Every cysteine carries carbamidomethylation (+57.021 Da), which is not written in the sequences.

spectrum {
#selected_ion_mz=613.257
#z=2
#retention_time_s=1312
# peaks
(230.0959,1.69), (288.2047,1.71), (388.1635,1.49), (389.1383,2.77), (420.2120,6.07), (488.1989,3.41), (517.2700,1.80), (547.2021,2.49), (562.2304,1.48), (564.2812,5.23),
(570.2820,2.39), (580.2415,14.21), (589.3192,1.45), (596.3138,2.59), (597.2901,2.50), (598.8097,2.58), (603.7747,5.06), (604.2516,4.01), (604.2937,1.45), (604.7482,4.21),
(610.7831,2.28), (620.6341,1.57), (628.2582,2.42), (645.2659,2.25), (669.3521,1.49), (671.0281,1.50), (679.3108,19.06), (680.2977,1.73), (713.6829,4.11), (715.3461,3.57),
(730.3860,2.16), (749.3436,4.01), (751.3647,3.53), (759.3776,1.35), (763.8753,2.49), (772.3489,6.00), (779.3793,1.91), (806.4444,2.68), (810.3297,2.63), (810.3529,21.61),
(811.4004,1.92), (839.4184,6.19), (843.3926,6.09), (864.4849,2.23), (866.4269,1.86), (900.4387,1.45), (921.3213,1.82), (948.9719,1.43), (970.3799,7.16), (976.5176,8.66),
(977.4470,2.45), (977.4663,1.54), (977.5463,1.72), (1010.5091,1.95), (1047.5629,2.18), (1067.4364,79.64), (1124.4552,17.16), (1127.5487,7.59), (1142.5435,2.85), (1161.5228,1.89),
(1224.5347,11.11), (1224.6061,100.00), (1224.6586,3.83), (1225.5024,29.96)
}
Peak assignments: y4 420.2120, y5 +C 580.2415, y6 +V 679.3108, y7 +M 810.3529, y8 +C 970.3799, y9 +P 1067.4364, y10 +G 1124.4552, b5 547.2021, y5-H2O 562.2304, b6-H2O 628.2582, precursor-H2O^2 604.2516, precursor-NH3^2 604.7482, precursor 1225.5024, int(PCMV) 488.1989
Rank 1: TGPCMVCGSEK - 99%
Mods: only the fixed ones; Chemical formula: C47H80N14O18S3; Monoisotopic mass: 1224.4937 Da; Matched intensity: 46%; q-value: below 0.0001; Order not shown by the fragments: G8-K11

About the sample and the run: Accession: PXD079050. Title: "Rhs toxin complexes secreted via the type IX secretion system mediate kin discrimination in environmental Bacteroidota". Sample: Chryseobacterium nematophagum. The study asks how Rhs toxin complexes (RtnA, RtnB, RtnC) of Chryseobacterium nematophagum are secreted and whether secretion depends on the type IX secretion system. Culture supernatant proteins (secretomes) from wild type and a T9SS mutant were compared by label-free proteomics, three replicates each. The sample: material: culture supernatant (secreted proteins); genotype: wild type; time: overnight culture; extract: TCA precipitation. Cleaved with trypsin. These spectra were measured on timsTOF HT.